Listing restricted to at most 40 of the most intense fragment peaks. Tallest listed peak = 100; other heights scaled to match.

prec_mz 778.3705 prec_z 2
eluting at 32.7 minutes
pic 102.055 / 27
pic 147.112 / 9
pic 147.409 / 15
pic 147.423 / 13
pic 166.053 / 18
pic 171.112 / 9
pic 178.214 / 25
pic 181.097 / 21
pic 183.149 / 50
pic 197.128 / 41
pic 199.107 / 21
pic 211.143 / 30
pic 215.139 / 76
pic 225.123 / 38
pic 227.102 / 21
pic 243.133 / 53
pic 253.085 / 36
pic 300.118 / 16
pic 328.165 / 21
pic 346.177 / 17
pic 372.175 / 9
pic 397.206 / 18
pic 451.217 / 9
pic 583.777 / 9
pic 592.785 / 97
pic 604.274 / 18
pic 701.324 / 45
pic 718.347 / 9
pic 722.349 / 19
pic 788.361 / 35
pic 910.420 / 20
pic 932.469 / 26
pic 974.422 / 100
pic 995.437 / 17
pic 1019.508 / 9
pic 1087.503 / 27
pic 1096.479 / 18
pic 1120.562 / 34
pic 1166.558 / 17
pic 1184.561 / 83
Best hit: ELEPLGESPHTLSM[Oxidation]
P(correct): 99%
Mods: oxidation on M14
Molecular formula: C66H106N16O25S
Monoisotopic mass: 1554.7236 Da
Bonds covered: 9 of 13
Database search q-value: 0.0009
Observed mass: 1554.726 Da
Peptide ends: one end was not made by the enzyme
Interpreted peaks: 166.053 [y1] | 253.085 [y2] | 604.274 [y5] | 701.324 [y6] | 788.361 [y7] | 974.422 [y9] | 1087.503 [y10] | 1184.561 [y11] | 592.785 [y11 2+] | 243.133 [b2] | 372.175 [b3] | 910.420 [y9-CH4SO] | 1120.562 [y11-CH4SO] | 1166.558 [y11-H2O] | 583.777 [y11-H2O 2+] | 225.123 [b2-H2O] | 451.217 [b4-H2O] | 102.055 [a1] | 215.139 [a2] | 171.112 [int(LG)] | 183.149 [int(PL-CO)] | 199.107 [int(EP-CO)] | 211.143 [int(PL)] | 227.102 [int(EP)] | 397.206 [int(EPLG)]

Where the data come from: The sample: run type: standard; material: synthetic tryptic peptide pool. The fragmentation method was HCD, and the measurements were made on Orbitrap Fusion ETD. Material: synthetic peptides.